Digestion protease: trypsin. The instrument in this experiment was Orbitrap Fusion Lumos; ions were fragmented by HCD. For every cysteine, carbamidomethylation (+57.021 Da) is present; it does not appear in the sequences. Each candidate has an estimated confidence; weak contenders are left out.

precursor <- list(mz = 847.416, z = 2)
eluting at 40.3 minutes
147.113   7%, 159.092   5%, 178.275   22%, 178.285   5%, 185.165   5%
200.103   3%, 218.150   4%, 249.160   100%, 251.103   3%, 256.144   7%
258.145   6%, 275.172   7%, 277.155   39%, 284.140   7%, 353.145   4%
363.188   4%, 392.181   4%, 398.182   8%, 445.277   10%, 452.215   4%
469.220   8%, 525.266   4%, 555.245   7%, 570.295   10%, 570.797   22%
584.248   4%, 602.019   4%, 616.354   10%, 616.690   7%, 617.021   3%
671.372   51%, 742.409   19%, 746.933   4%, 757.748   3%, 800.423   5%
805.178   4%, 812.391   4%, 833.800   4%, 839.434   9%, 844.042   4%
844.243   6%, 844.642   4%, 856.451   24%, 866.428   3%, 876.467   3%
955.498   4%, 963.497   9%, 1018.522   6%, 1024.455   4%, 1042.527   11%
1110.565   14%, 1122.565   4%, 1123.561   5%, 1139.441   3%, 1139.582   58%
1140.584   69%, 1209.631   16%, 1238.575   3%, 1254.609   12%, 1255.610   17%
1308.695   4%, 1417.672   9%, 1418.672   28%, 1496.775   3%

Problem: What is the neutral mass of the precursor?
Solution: The m/z less the proton mass (1.00728), all multiplied by 2, is 1692.817 Da.

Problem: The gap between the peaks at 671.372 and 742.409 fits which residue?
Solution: Spacing 71.037 -> alanine (A), residue mass 71.037.

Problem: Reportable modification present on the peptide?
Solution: None.

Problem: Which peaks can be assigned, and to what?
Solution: {"147.113": "y1", "275.172": "y2", "445.277": "y4", "671.372": "y6", "742.409": "y7", "856.451": "y8", "1042.527": "y9", "1139.582": "y10", "570.295": "y10++", "1254.609": "y11", "1417.672": "y12", "277.155": "b2", "555.245": "b4", "258.145": "y2-NH3", "1122.565": "y10-NH3", "249.160": "a2", "256.144": "int PW-CO", "284.140": "int PW", "392.181": "int IYD", "398.182": "int PWN", "469.220": "int PWNA", "525.266": "int PEGIQ", "159.092": "imm. W", "1123.561": "y10-NH3 M+1", "1140.584": "y10 M+1", "1255.610": "y11 M+1"}

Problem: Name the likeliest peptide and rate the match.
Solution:
1. YIYDPWNAPEGIQK: 0.99

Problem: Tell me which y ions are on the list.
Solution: y1, y2, y4, y6, y7, y8, y9, y10, y11 and y12.

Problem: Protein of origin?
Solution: Cryptochrome-1 (CRY1, Q16526, Homo sapiens), residues 443 to 456; it is shared, with other genes numbering 1.